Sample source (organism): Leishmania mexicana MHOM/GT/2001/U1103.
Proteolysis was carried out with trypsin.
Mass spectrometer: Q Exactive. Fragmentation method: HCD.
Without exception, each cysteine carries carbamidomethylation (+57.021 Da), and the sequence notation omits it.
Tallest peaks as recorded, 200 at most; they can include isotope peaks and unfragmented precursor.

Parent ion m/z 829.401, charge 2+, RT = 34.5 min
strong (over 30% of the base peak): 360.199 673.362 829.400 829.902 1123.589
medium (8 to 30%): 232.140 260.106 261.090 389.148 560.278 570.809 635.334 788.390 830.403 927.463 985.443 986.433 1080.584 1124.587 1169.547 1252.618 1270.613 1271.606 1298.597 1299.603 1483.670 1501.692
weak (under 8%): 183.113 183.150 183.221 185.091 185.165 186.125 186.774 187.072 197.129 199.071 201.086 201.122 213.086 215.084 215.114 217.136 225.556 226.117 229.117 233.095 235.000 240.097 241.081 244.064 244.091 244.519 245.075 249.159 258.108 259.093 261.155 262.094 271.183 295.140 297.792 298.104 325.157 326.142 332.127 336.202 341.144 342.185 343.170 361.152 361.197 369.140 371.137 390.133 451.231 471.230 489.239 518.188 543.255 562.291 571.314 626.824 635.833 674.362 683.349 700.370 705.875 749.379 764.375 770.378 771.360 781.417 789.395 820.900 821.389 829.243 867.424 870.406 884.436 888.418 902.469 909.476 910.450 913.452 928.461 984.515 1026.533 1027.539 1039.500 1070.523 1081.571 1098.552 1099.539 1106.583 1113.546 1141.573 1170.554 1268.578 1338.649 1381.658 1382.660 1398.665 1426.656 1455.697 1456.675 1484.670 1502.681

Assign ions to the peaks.
- prec 2+, 829.400
- prec 2+ 13C, 829.902
- y10-NH3, 1123.589
- y6, 673.362
- y3, 360.199
- b9, 985.443
- b12, 1298.597
- ME internal, 261.090
- y10 2+, 570.809
- y10-NH3 13C, 1124.587
- a12, 1270.613
- y7, 788.390
- b3, 260.106
- y8-NH3, 927.463
- y11-NH3, 1252.618
- b12 13C, 1299.603
- y11 2+, 635.334
- y5, 560.278
- b11, 1169.547
- y2, 232.140
- b14, 1483.670
- a12 13C, 1271.606
- prec 2+ 13C2, 830.403
- b4, 389.148
- y9-NH3, 1026.533
- a4, 361.152
- y12-NH3, 1381.658
- MEE internal, 390.133
- y6 13C, 674.362
- EE internal, 259.093
- EQ internal, 258.108
- y3-NH3, 343.170
- prec-NH3 2+, 820.900
- y8-NH3 13C, 928.461
- y4, 489.239
- b13, 1426.656
- b14 13C, 1484.670
- b8, 870.406
- y12-NH3 13C, 1382.660
- y10-NH3 2+, 562.291
- ME-CO internal, 233.095
- a13, 1398.665
- DL-CO internal, 201.122
- b11 13C, 1170.554
- PV internal, 197.129
- y11 2+ 13C, 635.833
- AME internal, 332.127
- y2-NH3, 215.114
- y11-NH3 2+, 626.824
- y7 13C, 789.395
- y7-NH3, 771.360
- b5, 518.188
- y7-H2O, 770.378
- EQ-H2O internal, 240.097
- y5-NH3, 543.255
- EE-H2O internal, 241.081
- b4-H2O, 371.137
- y10 2+ 13C, 571.314
- y4-H2O, 471.230
- y9-NH3 13C, 1027.539
- ME internal 13C, 262.094
- DL internal, 229.117
- AE internal, 201.086

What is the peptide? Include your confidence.
GAMEEPVRDLAEQGR
Assignment confidence: 99%

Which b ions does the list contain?
b3, b4, b5, b8, b9, b11, b12, b13 and b14.